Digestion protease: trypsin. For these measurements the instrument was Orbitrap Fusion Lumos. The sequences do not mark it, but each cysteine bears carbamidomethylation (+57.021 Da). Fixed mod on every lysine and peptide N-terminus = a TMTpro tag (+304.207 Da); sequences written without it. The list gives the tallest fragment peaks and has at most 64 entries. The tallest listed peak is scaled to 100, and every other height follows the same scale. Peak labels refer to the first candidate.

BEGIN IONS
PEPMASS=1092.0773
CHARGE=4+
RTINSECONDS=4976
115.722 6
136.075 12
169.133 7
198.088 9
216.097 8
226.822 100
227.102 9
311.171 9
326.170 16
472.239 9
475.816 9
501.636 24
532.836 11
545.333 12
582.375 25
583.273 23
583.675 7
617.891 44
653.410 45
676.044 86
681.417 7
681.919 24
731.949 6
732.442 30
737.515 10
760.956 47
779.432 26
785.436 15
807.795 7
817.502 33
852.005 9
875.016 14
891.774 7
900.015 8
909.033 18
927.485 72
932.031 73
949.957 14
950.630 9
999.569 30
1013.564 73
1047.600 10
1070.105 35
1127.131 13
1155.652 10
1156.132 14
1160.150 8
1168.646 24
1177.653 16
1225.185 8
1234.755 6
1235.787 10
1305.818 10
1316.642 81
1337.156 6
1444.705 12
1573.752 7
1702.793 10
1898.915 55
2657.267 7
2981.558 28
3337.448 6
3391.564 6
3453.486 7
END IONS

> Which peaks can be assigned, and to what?
- immonium Y, 136.075
- internal NT-18, 198.088
- internal NT, 216.097
- internal PE, 227.102
- internal PVE, 326.170
- b4(2+), 475.816
- b5(2+), 532.836
- b6(2+), 582.375
- internal PVEEQ, 583.273
- b7(2+), 617.891
- b8(2+), 653.410
- b9(2+), 681.919
- b10(2+), 732.442
- b1, 737.515
- b11(2+), 760.956
- b12(2+), 817.502
- b13(2+), 875.016
- y8, 927.485
- b14(2+), 932.031
- y16(2+), 949.957
- b4, 950.630
- b15(2+), 1013.564
- b16(2+), 1070.105
- b17(2+), 1127.131
- b18-18(2+), 1168.646
- b18(2+), 1177.653
- b19-18(2+), 1225.185
- b8, 1305.818
- y11, 1316.642
- y12, 1444.705
- y13, 1573.752
- y14, 1702.793
- y16, 1898.915

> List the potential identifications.
1. KGGVNVAAGTGIS(+27.99)NYINTIPVEEQPEYPGNLELER, high, 90%

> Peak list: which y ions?
y8, y11, y12, y13, y14 and y16.